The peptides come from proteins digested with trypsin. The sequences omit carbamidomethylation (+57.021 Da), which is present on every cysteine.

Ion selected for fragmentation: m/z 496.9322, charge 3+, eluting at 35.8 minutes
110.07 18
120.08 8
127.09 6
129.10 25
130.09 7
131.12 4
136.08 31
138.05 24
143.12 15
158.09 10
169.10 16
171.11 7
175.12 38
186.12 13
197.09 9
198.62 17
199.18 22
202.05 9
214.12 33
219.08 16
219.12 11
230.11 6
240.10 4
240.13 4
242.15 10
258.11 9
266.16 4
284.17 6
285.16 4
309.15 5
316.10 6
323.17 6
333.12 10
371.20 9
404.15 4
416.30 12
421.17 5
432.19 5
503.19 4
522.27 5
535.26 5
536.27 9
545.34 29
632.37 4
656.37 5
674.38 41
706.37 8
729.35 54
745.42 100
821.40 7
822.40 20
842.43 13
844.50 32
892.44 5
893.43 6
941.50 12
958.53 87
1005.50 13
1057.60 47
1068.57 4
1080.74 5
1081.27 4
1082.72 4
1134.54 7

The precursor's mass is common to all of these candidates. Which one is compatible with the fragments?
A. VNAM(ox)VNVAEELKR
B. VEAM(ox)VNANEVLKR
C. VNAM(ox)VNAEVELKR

Option A. The b and y ions that match come to 11 for A, 2 for B and 9 for C.

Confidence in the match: 99%
Matched peaks: 745.42 (y6+), 958.53 (y8+), 1057.60 (y9+), 674.38 (y5+), 175.12 (y1+), 214.12 (b2+), 844.50 (y7+), 545.34 (y4+), 219.08 (internal AM(ox)), 143.12 (internal VA-CO), 186.12 (a2+), 416.30 (y3+), 941.50 (y8-NH3+), 158.09 (y1-NH3+), 333.12 (internal NAM(ox)), 197.09 (b2-NH3+), 171.11 (internal VA), 656.37 (y5-H2O+), 432.19 (b4+), 285.16 (b3+)